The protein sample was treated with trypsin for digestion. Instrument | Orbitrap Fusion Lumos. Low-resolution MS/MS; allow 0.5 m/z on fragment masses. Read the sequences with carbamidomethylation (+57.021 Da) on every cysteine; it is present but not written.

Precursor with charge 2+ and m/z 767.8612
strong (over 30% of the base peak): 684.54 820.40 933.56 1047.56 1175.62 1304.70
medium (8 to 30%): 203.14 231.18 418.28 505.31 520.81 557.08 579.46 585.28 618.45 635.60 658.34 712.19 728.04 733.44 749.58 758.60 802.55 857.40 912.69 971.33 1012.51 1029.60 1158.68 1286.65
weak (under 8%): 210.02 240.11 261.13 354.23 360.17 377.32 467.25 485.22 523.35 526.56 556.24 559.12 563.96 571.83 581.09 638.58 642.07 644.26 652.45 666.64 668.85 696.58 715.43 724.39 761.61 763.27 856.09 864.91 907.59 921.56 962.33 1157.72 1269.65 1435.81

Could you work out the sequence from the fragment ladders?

With m/z 767.8612 and charge 2+, the precursor has a neutral mass of 1533.708 Da.

Stepping through the y ions from the C-terminus, beginning from water plus a proton (19.018):
y ion 418.28: +399.26 = unidentified residues
y ion 505.31: +87.03 = S
y ion 618.45: +113.14 = L/I
y ion 733.44: +114.99 = D
y ion 820.40: +86.96 = S
y ion 933.56: +113.16 = L/I
y ion 1047.56: +114.00 = N
y ion 1175.62: +128.06 = K/Q
y ion 1304.70: +129.08 = E
y ion 1435.81: +131.11 = M
Remaining mass between the last y ion and MH+: 98.91 = V

b series (read from the N-terminus; start 1.007, a proton):
b2 231.18: +230.17 = a mass that would fit D + D, or E + T, or M + V
b3 360.17: +128.99 = E
b ion 802.55: +442.38 = unidentified residues

Together the steps give VME(K/Q)NLSDLS[399.26 Da], with each open stretch written as its mass. I and L are not distinguished.

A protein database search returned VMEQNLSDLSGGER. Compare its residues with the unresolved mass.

Gap 399.26 -> GGER (399.187)
The peptide's calculated mass is 1533.709 Da.

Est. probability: 0.99
Assigned peaks:
820.40,y_8
1047.56,y_10
933.56,y_9
1304.70,y_12
1175.62,y_11
618.45,y_6
733.44,y_7
505.31,y_5
1158.68,y_11-17
203.14,a_2
1286.65,y_12-18
1029.60,y_10-18
802.55,b_7
231.18,b_2
585.28,b_5-17
1012.51,b_9-18
579.46,y_11-18(2+)
418.28,y_4
360.17,b_3
1435.81,y_13
467.25,y_9(2+)